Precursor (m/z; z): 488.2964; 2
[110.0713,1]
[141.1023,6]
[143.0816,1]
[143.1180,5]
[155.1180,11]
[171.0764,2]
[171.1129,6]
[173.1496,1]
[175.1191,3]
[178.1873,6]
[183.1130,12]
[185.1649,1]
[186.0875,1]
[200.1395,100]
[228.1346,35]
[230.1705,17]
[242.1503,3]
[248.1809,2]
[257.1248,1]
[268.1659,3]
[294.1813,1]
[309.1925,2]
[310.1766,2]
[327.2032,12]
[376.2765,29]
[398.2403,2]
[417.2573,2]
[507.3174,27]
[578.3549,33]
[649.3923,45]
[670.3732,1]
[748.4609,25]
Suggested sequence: NIVAAMK[TMT6plex]
Certainty: very strong, 98%
PTMs: a TMT 6/10/11-plex tag on K7 | Theoretical neutral mass: 974.5786 Da | Precursor mass error: -0.3 ppm | Bond coverage: 5 of 6 | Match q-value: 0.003 | Taxon: Homo sapiens | Precursor neutral mass: 974.578 Da | Order taken from the database: N1-I2
Fragment assignments: y1 (376.2765); y2 (507.3174); y3 (578.3549); y4 (649.3923); y5 (748.4609); b2 (228.1346); b3 (327.2032); b4 (398.2403); b3-H2O (309.1925); b3-NH3 (310.1766); a2 (200.1395); internal AA (143.0816); internal VA-CO (143.1180); internal VA (171.1129); internal VAA (242.1503); tag ion (230.1705)

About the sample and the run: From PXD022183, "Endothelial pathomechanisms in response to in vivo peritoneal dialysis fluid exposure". The sample was taken from Homo sapiens. enzyme=trypsin. The instrument was Q Exactive, and the fragmentation method was HCD.